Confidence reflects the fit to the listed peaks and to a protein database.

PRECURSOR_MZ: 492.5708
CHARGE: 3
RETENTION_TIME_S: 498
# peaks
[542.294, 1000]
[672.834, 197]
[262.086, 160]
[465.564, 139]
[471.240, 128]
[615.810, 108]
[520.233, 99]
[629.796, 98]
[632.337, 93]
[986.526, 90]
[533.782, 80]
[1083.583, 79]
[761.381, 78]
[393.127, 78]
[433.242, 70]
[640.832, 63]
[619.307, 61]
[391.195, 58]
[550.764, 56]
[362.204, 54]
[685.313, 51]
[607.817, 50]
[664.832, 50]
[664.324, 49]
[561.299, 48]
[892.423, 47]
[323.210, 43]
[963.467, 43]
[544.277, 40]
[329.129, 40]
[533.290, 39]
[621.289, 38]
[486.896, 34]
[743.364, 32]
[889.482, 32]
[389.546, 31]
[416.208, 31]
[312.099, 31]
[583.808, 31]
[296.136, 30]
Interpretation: M(ox)NMPPKEAQASQK
How sure: leaning
Could also be: MNM(ox)PPKEAQASQK (doubtful)
The peaks do not settle the modification site.
Taxon: Myxococcus xanthus
Ion assignments under the best match:
ion	m/z
b2	262.086
internal PPK	323.210
b3-CH4SO	329.129
y3	362.204
b3	393.127
y4	433.242
parent-CH4SO+++	471.240
parent-NH3+++	486.896
y10-H2O++	533.290
y10-NH3++	533.782
y10++	542.294
y5-NH3	544.277
y5	561.299
y11++	607.817
y6	632.337
y12++	664.832
y7-H2O	743.364
y7	761.381
y8	889.482
y9	986.526
y10	1083.583

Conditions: The sample material stems from Myxococcus xanthus DK 1622. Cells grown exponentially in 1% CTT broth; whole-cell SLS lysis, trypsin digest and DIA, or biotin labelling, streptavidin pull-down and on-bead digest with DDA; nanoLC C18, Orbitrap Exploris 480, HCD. Proteins were proteolysed with trypsin. Instrument = Orbitrap Exploris 480; fragmentation = HCD.